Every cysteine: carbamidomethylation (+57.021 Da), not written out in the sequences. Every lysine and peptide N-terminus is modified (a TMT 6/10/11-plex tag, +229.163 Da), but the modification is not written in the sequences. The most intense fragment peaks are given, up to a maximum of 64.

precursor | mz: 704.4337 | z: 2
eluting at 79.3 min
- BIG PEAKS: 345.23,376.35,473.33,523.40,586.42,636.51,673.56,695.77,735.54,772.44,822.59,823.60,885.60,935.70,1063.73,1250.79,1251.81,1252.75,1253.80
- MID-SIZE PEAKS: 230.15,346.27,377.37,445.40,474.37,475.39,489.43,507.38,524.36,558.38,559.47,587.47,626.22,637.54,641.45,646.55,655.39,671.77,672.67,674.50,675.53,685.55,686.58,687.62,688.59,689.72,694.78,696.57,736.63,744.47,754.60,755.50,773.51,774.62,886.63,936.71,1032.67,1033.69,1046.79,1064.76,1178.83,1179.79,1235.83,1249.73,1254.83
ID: DQLSVIFK (near certain)
Chemical formula: C60[13C]8H112N12[15N]2O17
Theoretical neutral mass: 1406.8539 Da
Precursor mass error: -0.7 ppm
Backbone bonds with an ion: 7 of 7
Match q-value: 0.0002
Measured neutral mass: 1406.853 Da
Ion assignments: 345.23 b1; 376.35 y1; 377.37 y1 iso1; 445.40 a2; 473.33 b2; 474.37 b2 iso1; 523.40 y2; 524.36 y2 iso1; 558.38 a3; 586.42 b3; 587.47 b3 iso1; 636.51 y3; 637.54 y3 iso1; 655.39 b4-H2O; 673.56 b4; 674.50 b4 iso1; 695.77 parent-H2O^2; 735.54 y4; 736.63 y4 iso1; 744.47 a5; 772.44 b5; 773.51 b5 iso1; 822.59 y5; 823.60 y5 iso1; 885.60 b6; 886.63 b6 iso1; 935.70 y6; 936.71 y6 iso1; 1032.67 b7; 1033.69 b7 iso1; 1063.73 y7; 1064.76 y7 iso1

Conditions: This sample is of Synechococcus elongatus PCC 7942 = FACHB-805 origin. Proteins were cut into peptides with trypsin. Acquisition: CID on Orbitrap Fusion Lumos. Fragment masses are of low resolution, good to about 0.5 m/z.